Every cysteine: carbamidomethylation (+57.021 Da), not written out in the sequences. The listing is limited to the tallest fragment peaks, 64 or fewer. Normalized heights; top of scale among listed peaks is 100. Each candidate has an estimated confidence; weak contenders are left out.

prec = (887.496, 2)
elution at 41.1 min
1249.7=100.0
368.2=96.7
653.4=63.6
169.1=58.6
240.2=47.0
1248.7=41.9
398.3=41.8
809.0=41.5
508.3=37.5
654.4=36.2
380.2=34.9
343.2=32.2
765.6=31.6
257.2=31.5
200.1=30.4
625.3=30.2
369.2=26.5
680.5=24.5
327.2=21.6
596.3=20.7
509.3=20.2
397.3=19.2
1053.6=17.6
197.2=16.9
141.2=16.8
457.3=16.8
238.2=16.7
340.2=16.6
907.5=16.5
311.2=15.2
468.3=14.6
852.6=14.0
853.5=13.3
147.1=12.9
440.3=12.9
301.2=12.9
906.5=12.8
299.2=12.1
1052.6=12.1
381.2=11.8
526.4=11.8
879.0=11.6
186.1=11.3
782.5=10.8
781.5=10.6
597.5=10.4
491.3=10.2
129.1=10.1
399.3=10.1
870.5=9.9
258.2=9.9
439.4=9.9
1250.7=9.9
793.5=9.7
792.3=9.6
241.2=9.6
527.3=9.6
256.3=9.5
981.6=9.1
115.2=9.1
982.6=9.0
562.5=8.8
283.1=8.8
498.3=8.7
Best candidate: GTPAAQPVAEAKPVNPVK - 99%
Share of listed intensity explained: 37%
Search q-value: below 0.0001
Residues whose order the peaks leave open: G1-P3, P7-V8, P13-V14, P16-V17
Peak annotations:
| m/z | ion |
|---|---|
| 147.1 | y(1) |
| 343.2 | y(3) |
| 457.3 | y(4) |
| 653.4 | y(6) |
| 781.5 | y(7) |
| 852.6 | y(8) |
| 981.6 | y(9) |
| 491.3 | y(9)++ |
| 1052.6 | y(10) |
| 1248.7 | y(12) |
| 625.3 | y(12)++ |
| 256.3 | b(3) |
| 327.2 | b(4) |
| 398.3 | b(5) |
| 526.4 | b(6) |
| 793.5 | b(9) |
| 129.1 | y(1)-H2O |
| 439.4 | y(4)-H2O |
| 440.3 | y(4)-NH3 |
| 238.2 | b(3)-H2O |
| 380.2 | b(5)-H2O |
| 508.3 | b(6)-H2O |
| 299.2 | a(4) |
| 498.3 | a(6) |
| 381.2 | b(5)-H2O 13C |
| 399.3 | b(5) 13C |

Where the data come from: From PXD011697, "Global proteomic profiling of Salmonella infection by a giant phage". The sample originates from Salmonella phage SPN3US. Recorded for this sample: material: cells; medium: M9CA medium with glucose. Peptides were generated by digestion with trypsin. Instrument for these spectra: Orbitrap Fusion Lumos. Fragments were measured at unit resolution, so match them within 0.5 m/z.